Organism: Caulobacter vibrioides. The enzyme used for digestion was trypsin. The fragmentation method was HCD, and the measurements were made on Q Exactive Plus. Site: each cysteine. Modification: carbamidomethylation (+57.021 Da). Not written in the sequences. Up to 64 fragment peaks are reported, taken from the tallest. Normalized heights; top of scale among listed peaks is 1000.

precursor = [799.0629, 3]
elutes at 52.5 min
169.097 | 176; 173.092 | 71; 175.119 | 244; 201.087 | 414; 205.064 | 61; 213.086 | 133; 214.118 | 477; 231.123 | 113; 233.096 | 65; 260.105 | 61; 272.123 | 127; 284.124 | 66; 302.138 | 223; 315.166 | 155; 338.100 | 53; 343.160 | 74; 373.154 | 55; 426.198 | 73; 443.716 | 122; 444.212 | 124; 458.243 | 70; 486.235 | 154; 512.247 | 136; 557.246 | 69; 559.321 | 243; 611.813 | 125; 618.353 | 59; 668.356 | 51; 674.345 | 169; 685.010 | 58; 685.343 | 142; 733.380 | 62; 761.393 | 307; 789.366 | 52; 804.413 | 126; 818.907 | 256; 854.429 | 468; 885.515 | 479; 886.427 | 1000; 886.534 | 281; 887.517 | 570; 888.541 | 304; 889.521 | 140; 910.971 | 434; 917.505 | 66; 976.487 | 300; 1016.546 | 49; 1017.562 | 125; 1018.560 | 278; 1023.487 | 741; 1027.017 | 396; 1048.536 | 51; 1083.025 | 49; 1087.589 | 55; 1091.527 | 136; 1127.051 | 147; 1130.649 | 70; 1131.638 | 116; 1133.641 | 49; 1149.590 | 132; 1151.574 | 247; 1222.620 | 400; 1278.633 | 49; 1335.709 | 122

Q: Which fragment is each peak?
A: 175.119 [y1 +R]; 559.321 [y5]; 674.345 [y6 +D]; 789.366 [y7 +D]; 886.427 [y8 +P]; 443.716 [y8(2+)]; 1023.487 [y9 +H]; 512.247 [y9(2+)]; 1151.574 [y10 +K]; 1222.620 [y11 +A]; 611.813 [y11(2+)]; 1335.709 [y12 +I]; 668.356 [y12(2+)]; 761.393 [y13(2+) +W]; 818.907 [y14(2+) +D]; 854.429 [y15(2+) +A]; 910.971 [y16(2+) +L]; 976.487 [y17(2+) +M]; 1027.017 [y18(2+) +T]; 1091.527 [y19(2+) +E]; 1127.051 [y20(2+) +A]; 214.118 [b3 +AAA]; 343.160 [b4 +E]; 444.212 [b5 +T]; 1083.025 [y19-17(2+)]; 426.198 [b5-18]; 557.246 [b6-18]; 315.166 [a4]; 173.092 [internal AE-28]; 201.087 [internal AE]; 213.086 [internal PD]; 233.096 [internal TM]; 272.123 [internal AAE]; 373.154 [internal ADW]; 486.235 [internal LADW]

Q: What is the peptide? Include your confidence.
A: AAAETMLADWIAKHPDDAEALR
Confidence: 99%

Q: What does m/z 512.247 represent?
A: For m/z 512.247, the assignment is y9(2+): the last 9 residues (HPDDAEALR), charge 2+.

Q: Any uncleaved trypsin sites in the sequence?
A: Yes: after K13 (1 in all).